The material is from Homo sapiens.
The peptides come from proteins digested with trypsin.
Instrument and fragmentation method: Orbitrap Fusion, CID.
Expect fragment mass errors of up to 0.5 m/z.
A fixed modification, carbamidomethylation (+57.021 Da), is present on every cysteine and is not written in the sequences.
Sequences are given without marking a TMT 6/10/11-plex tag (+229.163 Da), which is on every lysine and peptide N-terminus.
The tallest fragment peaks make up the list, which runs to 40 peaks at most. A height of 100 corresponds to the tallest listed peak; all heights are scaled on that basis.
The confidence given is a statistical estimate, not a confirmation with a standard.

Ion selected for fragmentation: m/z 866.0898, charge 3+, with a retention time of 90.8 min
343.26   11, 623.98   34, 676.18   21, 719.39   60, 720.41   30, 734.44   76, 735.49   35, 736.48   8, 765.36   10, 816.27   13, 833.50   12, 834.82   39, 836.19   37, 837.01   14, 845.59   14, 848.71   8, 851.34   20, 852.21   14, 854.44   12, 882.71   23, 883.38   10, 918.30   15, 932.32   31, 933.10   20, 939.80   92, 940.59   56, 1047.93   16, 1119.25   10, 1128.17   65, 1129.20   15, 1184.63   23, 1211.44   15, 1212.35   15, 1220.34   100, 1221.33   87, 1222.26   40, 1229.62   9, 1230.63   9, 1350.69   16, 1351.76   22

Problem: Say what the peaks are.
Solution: 734.44 is y4 | 833.50 is y5 +V | 1350.69 is y9 | 676.18 is y9^2+ | 939.80 is y13^2+ | 1047.93 is y15^2+ +SE | 343.26 is b1 +L | 719.39 is b4 +CSE | 816.27 is b5 +P | 623.98 is b8^2+ +CNR | 882.71 is b12^2+ | 932.32 is b13^2+ +V | 1229.62 is b8-NH3 | 720.41 is b4 iso1 | 735.49 is y4 iso1

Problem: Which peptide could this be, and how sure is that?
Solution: LCSEPCNRPPCYVPCTK
Chance of being right: 99%
Alternative assignments: none

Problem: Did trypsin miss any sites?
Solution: No site was missed.

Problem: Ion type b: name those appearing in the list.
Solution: b1, b4, b5, b8, b12 and b13.

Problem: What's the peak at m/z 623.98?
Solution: The ion observed at m/z 623.98 is b8^2+. It represents the first 8 residues (LCSEPCNR), charge 2+.

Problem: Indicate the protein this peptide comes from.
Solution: NFX1-type zinc finger-containing protein 1 (ZNFX1, Q9P2E3), residues 1526 to 1542.